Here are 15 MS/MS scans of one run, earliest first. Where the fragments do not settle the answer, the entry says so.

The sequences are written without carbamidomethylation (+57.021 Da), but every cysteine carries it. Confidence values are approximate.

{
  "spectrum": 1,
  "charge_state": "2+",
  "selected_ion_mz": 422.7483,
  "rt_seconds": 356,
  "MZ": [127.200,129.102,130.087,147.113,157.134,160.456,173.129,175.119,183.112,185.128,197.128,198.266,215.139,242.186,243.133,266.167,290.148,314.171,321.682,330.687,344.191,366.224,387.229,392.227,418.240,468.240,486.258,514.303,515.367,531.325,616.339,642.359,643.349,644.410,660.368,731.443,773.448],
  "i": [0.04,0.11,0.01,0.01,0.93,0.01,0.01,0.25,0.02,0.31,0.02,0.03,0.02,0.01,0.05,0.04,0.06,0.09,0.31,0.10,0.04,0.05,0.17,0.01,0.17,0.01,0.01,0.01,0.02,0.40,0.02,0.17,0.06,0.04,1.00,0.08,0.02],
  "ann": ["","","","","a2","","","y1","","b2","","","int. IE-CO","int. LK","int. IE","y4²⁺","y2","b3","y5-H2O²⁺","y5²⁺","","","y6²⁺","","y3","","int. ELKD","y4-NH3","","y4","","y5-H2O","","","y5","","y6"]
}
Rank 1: AIELKDR [90%]
Share of listed intensity explained: 87% | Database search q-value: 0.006

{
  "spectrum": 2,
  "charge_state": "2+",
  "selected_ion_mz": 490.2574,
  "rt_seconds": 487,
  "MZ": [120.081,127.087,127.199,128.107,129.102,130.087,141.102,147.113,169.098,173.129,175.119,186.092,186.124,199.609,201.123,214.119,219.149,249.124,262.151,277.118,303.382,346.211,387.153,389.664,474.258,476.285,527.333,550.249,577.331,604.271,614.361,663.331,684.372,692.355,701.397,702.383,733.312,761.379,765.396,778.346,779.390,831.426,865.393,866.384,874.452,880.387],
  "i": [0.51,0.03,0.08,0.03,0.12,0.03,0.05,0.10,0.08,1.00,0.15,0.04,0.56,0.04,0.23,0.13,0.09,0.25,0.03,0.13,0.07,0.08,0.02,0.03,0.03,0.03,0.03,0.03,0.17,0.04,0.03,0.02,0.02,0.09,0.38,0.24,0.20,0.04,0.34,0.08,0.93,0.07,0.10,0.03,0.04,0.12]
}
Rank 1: unknown

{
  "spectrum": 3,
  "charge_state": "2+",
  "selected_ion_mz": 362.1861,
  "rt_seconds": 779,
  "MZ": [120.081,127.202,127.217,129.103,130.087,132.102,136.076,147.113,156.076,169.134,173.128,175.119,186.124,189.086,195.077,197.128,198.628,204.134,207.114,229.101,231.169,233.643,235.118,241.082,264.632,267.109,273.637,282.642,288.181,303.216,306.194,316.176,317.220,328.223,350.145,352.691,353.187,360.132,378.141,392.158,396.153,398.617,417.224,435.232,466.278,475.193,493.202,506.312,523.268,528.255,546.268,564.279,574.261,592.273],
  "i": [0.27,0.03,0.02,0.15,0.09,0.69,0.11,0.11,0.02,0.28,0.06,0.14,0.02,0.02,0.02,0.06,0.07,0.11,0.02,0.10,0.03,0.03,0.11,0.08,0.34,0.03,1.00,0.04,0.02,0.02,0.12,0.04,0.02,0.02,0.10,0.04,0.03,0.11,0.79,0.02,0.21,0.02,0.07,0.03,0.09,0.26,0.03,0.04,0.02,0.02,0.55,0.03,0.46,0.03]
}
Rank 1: none found

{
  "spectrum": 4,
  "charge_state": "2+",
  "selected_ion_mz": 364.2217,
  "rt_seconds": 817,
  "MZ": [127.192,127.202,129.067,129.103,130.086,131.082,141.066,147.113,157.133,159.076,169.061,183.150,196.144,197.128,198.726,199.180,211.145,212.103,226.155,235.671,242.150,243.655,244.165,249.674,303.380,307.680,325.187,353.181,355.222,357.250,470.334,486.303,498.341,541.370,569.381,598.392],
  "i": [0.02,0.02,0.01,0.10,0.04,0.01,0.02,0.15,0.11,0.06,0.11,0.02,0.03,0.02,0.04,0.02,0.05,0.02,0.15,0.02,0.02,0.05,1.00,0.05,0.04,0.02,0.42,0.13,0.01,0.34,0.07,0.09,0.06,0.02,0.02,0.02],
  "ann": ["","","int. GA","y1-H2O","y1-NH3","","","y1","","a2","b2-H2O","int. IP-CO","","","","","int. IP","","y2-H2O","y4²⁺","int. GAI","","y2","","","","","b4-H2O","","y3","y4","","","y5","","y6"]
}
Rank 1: EGAIIPK [70%]; EGALLPK [30%]
I/L variants: identical fragment masses.

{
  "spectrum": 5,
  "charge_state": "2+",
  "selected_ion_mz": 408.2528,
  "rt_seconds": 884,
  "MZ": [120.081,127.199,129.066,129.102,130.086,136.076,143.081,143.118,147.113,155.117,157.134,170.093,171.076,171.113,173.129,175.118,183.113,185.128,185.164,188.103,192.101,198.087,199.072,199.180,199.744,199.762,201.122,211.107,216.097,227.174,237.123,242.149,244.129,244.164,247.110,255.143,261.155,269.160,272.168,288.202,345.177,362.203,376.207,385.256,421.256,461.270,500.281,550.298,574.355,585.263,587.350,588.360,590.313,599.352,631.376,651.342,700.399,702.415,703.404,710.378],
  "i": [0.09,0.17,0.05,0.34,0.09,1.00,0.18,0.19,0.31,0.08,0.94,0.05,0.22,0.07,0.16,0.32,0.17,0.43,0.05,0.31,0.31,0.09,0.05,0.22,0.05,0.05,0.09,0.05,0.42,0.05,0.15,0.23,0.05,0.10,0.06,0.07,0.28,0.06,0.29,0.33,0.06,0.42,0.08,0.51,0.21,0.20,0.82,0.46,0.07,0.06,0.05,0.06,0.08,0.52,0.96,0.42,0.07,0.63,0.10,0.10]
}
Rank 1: no reliable match

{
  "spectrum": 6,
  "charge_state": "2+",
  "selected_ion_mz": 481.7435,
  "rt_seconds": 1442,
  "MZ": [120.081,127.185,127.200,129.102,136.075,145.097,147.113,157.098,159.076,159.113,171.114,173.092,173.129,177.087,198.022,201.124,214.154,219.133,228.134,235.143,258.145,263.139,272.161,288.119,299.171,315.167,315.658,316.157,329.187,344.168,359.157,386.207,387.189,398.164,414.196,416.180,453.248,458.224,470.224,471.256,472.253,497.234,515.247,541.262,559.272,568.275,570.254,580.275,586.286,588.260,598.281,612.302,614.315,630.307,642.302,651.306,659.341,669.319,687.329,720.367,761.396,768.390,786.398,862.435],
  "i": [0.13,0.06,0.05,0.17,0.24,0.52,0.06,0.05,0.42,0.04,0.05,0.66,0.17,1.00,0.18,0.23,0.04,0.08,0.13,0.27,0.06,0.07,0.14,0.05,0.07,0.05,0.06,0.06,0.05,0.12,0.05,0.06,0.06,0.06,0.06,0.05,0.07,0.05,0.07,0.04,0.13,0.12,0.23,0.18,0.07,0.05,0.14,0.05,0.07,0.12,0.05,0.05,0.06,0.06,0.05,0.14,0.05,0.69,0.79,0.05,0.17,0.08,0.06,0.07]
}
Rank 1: no peptide assigned

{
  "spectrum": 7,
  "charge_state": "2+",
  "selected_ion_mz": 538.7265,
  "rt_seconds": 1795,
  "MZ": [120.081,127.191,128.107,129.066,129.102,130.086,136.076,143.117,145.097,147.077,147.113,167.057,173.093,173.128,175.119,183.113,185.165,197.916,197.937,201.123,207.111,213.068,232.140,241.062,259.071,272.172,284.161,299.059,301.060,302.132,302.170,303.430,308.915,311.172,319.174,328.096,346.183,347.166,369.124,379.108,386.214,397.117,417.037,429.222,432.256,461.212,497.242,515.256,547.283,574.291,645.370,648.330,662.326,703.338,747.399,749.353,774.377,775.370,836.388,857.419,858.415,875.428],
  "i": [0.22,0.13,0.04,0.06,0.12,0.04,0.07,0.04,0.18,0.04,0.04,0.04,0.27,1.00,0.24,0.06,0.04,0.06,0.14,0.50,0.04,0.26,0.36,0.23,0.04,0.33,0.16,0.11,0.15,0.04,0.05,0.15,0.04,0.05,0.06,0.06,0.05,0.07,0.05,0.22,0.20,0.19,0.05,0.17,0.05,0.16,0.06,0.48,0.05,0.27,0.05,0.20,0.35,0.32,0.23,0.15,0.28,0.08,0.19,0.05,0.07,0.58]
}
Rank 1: no peptide assigned

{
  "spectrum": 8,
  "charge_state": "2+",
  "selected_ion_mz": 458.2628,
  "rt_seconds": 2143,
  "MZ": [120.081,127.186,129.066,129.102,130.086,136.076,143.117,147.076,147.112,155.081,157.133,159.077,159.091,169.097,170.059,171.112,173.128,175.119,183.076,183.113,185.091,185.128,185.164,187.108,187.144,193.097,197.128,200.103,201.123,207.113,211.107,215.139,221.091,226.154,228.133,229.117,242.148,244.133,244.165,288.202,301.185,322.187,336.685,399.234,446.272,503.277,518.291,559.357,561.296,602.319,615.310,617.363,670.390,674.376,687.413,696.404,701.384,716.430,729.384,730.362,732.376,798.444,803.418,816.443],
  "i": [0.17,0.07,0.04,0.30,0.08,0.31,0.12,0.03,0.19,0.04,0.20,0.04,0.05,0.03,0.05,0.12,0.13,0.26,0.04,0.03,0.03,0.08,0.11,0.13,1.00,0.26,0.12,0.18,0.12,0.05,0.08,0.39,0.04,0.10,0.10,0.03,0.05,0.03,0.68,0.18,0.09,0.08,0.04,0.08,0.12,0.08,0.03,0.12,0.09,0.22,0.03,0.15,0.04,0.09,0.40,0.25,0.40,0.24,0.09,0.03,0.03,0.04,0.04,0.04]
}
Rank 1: unassigned

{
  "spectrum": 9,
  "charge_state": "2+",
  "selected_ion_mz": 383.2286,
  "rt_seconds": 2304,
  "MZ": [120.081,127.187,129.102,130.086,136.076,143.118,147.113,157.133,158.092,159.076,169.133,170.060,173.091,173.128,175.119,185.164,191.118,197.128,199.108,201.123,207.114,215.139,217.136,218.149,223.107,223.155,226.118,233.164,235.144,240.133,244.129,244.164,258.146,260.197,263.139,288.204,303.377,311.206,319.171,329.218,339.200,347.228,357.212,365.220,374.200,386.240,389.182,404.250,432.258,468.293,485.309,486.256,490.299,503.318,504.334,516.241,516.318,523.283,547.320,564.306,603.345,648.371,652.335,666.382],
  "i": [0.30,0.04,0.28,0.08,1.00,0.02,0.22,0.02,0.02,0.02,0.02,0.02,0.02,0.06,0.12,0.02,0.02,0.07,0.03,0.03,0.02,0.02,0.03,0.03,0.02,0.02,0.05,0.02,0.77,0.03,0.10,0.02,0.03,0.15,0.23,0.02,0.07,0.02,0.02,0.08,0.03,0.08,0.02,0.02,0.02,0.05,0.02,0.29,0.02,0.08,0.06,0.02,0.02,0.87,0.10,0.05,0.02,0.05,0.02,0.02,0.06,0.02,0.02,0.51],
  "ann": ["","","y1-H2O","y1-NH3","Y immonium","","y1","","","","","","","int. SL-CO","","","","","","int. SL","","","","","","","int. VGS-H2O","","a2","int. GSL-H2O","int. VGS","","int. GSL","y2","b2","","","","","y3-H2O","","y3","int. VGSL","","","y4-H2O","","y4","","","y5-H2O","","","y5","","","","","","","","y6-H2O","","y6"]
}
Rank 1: VYVGSLK [98%]
Share of listed intensity explained: 75% | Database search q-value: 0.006

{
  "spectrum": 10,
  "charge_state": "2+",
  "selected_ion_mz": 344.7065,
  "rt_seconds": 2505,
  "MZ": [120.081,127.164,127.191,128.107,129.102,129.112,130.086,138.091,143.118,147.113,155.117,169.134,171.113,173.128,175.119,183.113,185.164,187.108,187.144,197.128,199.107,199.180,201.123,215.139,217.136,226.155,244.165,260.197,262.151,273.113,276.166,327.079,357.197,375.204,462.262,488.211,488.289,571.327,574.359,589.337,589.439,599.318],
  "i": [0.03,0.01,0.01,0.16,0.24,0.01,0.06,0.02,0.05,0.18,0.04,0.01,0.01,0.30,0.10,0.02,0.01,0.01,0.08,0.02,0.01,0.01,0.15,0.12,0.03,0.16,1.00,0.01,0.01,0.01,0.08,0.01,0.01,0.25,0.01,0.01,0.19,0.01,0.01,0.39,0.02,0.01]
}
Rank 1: no reliable match

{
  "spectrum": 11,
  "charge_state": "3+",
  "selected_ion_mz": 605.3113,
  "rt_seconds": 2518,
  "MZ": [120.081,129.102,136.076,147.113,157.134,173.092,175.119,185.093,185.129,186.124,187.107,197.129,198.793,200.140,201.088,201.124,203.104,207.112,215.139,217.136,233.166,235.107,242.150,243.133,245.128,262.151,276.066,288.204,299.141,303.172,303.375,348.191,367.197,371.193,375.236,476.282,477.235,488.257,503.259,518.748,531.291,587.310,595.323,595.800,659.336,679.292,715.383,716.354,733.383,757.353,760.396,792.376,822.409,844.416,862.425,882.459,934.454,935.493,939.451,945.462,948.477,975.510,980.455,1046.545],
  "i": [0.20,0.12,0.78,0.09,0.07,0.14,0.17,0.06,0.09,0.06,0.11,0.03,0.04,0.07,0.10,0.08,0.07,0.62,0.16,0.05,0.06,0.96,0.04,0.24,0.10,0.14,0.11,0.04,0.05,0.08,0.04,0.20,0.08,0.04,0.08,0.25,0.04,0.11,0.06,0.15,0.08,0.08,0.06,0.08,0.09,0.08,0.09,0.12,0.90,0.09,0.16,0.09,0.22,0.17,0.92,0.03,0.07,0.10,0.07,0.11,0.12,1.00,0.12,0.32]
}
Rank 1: unassigned
Seems to contain ions of: YALEQETLSR, 2+, precursor 605.31. Ions: 175.119 y1, 235.107 b2, 262.151 y2, 348.191 b3, 375.236 y3, 476.282 y4, 477.235 b4, 733.383 y6, 862.425 y7, 975.510 y8, 1046.545 y9

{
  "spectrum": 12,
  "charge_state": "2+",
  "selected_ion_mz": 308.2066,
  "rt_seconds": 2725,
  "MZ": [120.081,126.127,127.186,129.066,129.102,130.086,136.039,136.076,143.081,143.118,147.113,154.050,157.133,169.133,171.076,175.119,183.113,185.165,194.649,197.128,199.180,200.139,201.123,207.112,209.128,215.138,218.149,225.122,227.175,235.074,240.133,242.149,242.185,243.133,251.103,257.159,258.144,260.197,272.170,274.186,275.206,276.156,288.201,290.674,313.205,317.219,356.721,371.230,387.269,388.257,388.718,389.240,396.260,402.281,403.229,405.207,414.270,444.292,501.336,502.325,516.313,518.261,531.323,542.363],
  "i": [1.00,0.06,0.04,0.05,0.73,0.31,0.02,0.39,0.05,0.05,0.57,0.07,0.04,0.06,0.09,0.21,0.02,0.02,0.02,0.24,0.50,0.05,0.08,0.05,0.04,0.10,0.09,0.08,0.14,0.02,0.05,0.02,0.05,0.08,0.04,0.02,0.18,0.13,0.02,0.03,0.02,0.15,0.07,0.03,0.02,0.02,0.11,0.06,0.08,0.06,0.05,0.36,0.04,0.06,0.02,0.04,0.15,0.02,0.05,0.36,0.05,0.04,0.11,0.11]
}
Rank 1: not identified

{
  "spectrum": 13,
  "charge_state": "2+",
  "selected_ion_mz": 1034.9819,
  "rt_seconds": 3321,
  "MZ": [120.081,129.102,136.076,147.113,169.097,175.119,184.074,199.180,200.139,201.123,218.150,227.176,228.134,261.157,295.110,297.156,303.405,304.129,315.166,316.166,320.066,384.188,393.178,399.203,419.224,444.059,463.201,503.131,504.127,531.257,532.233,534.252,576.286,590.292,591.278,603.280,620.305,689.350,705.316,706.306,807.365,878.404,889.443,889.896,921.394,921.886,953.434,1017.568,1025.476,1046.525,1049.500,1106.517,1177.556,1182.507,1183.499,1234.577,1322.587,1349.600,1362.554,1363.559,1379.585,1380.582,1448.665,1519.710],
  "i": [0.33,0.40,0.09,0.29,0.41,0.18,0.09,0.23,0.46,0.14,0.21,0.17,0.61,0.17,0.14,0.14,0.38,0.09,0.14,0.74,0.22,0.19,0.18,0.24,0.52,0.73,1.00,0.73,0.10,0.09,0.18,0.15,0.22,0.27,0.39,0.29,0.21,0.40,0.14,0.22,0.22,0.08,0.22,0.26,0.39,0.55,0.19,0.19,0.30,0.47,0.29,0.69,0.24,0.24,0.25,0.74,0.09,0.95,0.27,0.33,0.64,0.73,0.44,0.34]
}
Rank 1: no peptide assigned
Seems to contain ions of: NLSSFAVDGAGCTVNEEVAK, 2+, precursor 1034.49. Ions: 147.113 y1, 218.150 y2, 228.134 b2, 315.166 b3, 620.305 b6, 689.350 y6, 1049.500 y9, 1106.517 y10, 1177.556 y11, 1234.577 y12, 1349.600 y13, 1448.665 y14, 1519.710 y15

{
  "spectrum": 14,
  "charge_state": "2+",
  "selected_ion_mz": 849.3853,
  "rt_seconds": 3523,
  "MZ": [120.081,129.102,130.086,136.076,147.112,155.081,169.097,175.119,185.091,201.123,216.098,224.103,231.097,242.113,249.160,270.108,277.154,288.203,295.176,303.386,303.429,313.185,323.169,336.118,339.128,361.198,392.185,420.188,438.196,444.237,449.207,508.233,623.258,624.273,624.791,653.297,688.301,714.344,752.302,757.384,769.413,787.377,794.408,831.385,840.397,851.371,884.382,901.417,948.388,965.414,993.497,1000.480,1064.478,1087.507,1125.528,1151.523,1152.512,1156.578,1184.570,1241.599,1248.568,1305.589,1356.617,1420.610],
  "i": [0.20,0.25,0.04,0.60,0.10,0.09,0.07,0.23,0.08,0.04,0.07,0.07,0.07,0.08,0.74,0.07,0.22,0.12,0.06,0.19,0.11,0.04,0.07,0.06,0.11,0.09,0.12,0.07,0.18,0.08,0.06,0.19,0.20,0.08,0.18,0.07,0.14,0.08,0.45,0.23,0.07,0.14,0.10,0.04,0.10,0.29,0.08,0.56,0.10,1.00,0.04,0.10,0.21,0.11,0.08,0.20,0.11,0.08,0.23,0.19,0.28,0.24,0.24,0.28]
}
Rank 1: no reliable match
Seems to contain ions of: LYDGPSVNVEDM[+15.9949]WR, 2+, precursor 848.89. Ions: 175.119 y1, 277.154 b2, 361.198 y2, 392.185 b3, 449.207 b4, 508.233 y3, 623.258 y4, 752.302 y5, 851.371 y6, 965.414 y7, 1064.478 y8, 1248.568 y10, 1305.589 y11, 1420.610 y12

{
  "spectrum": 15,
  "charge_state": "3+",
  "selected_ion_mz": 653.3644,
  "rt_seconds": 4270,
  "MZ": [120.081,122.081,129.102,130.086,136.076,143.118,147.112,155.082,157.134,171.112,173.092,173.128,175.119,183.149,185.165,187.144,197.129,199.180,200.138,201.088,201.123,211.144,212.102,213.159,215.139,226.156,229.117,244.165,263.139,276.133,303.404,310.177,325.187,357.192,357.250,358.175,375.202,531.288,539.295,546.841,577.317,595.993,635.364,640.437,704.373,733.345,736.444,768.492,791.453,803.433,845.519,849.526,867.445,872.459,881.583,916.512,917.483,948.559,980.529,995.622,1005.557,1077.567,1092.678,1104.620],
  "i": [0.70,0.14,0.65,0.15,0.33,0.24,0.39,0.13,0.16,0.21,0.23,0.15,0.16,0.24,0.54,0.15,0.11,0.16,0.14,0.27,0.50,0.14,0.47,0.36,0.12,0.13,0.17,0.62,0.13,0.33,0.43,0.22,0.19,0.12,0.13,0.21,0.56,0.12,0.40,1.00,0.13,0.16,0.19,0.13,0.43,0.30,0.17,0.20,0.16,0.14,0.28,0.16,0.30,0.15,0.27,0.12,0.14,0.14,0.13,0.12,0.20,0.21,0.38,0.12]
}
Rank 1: not identified

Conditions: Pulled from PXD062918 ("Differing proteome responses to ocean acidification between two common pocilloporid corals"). The specimen is from Stylophora pistillata. The study asks how two pocilloporid corals, Stylophora pistillata and Pocillopora damicornis, adjust their proteomes to ocean acidification. Colonies were kept for about two months in seawater at control (~480 ppm), moderate (~940 ppm) or high (~2800 ppm) pCO2, and whole-body tissue was analysed by label-free quantitative proteomics with three or more replicates per species and treatment. Conditions of this sample: material: whole body tissue; treatment: seawater pCO2 ~480 ppm (control); time: 62 days; medium: seawater at 28 C; method: Q Exactive HF, label-free. Digest: trypsin. The peptide ions were fragmented by HCD.